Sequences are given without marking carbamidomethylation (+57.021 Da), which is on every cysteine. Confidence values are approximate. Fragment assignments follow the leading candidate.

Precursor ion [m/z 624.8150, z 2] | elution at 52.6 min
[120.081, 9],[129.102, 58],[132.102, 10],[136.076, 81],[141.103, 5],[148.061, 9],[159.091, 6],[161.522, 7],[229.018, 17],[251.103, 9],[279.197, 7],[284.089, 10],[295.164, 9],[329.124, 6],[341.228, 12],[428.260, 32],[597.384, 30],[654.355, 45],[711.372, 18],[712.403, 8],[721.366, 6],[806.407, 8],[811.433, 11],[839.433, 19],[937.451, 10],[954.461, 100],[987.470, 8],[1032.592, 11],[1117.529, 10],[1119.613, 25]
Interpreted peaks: 132.102 y1, 136.076 imm Y, 295.164 y2, 341.228 b3, 428.260 b4, 654.355 b6, 711.372 b7, 839.433 b8, 954.461 b9, 1117.529 b10
Leading candidate: RIASPEGQDYL, 0.99
Error: +0.7 ppm
Explained intensity: 56%
Bonds covered: 7 of 10
Protein match: RNA-splicing ligase RtcB homolog (RTCB, Q9Y3I0)
Taxon: Homo sapiens
Observed mass: 1247.615 Da

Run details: Sample species: Homo sapiens. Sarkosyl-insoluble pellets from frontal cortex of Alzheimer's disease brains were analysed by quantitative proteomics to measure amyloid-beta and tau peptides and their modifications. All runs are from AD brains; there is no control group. Sample conditions: material: frontal cortex; clinical group: Alzheimer's disease. The sample was digested using Lys-N. MS2 spectra: HCD, acquired on Orbitrap Eclipse.